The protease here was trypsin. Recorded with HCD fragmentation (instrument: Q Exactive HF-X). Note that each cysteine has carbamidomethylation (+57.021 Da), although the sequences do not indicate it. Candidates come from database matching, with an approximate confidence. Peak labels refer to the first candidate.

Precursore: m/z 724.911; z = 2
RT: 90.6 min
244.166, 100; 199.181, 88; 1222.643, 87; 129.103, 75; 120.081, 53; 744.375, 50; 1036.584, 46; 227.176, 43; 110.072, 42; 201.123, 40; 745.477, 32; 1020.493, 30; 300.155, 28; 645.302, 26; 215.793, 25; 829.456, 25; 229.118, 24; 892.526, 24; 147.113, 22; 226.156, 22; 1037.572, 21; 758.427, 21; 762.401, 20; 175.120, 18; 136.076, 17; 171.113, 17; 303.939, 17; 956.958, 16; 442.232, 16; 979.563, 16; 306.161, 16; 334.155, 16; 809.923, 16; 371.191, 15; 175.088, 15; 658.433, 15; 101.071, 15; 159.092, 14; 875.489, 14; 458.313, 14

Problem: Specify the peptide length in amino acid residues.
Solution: Peptide length = 14 residues.

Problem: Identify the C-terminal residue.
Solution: R = arginine.

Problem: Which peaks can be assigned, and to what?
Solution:
ion	m/z
Imm-F	120.081
y1	175.120
a2	199.181
b2	227.176
int(LGE)	300.155
y4	458.313
y6	658.433
y8-NH3	875.489
y8	892.526
y9	979.563
y10	1036.584
y12	1222.643

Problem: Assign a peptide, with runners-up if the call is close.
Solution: ILGEGSFSTVVLAR
Match confidence: firm, 99%